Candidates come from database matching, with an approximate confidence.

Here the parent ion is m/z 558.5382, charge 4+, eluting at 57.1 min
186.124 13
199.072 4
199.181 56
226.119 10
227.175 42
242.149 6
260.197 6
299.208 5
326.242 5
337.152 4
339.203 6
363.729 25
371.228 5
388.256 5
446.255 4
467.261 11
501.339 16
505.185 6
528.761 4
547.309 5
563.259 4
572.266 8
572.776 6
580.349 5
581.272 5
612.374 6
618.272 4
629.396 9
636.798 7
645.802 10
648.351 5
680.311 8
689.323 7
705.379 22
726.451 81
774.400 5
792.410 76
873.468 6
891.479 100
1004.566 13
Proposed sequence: GKIEGYHTSTSESQPQLQLK (prob. 0.99)
PTMs: none | Explained intensity: 51% | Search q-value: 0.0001 | Order not shown by the fragments: G1-K2, E4-Y6, H7-E12, L19-K20
Peak assignments:
- 186.124: b2
- 226.119: internal QP
- 242.149: internal QL
- 260.197: y2
- 299.208: b3
- 339.203: internal PQL
- 363.729: y6 2+
- 371.228: y3-NH3
- 388.256: y3
- 467.261: b5-H2O
- 501.339: y4
- 528.761: b10-H2O 2+
- 580.349: internal PQLQL
- 612.374: y5-NH3
- 629.396: y5
- 636.798: b12-H2O 2+
- 645.802: b12 2+
- 680.311: b13-H2O 2+
- 689.323: b13 2+
- 726.451: y6
- 792.410: y14 2+
Probably co-isolated: ILVSGTTGLEK, charge 2, m/z 559.33; its peaks: b2 227.175, b3 326.242, y5 547.309, y7 705.379, y9 891.479, y10 1004.566

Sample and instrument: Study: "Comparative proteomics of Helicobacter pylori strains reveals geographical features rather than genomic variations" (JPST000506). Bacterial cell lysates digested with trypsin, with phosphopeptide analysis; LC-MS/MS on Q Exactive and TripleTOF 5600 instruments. Recorded for this sample: organism: Helicobacter pylori. enzyme=trypsin.